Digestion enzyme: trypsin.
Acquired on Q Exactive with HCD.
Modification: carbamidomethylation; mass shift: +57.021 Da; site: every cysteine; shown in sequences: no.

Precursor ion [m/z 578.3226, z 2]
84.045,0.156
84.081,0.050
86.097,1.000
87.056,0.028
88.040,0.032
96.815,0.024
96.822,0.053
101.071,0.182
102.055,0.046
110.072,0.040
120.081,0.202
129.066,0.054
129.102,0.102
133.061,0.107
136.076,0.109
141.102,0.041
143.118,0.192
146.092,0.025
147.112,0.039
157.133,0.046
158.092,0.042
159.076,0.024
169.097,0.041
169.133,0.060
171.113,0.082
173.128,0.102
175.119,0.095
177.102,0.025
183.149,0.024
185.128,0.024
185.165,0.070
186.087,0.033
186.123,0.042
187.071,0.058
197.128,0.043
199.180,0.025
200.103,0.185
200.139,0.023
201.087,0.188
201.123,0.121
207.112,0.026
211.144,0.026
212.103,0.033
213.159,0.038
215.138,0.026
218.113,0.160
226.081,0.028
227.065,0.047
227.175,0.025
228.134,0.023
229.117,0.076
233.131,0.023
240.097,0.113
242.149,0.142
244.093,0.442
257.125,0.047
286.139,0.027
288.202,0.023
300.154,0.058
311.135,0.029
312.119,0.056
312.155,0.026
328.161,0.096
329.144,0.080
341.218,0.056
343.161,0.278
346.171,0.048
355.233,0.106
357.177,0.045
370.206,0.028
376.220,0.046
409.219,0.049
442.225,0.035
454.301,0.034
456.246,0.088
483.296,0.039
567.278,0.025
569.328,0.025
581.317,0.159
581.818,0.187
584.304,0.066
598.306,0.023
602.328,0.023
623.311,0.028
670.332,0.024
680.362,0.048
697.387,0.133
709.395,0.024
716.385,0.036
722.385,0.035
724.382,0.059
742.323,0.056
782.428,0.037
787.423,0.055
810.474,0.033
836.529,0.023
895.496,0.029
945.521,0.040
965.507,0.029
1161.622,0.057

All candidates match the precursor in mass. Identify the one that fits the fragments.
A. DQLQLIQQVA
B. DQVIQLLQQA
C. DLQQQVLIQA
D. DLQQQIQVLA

B.

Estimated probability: 99%
Annotated peaks: 218.113 is y2+, 346.171 is y3+, 244.093 is b2+, 343.161 is b3+, 456.246 is b4+, 584.304 is b5+, 697.387 is b6+, 810.474 is b7+, 200.103 is y2-H2O+, 201.087 is y2-NH3+, 328.161 is y3-H2O+, 329.144 is y3-NH3+, 442.225 is y4-NH3+, 226.081 is b2-H2O+, 227.065 is b2-NH3+, 567.278 is b5-NH3+, 680.362 is b6-NH3+, 88.040 is a1+, 341.218 is int QVI, 355.233 is int IQL, 370.206 is int LQQ, 454.301 is int VIQL, 84.045 is imm(Q-NH3), 86.097 is imm(L/I), 101.071 is imm(Q)
Apparently also in the isolation window: GLIDAVPVDKVVDFSR, 3+, precursor 577.32. Ions: 171.113 is b2+, 175.119 is y1+, 409.219 is y3+, 569.328 is b6+, 623.311 is y5+, 722.385 is y6+, 965.507 is y8+, 1161.622 is y10+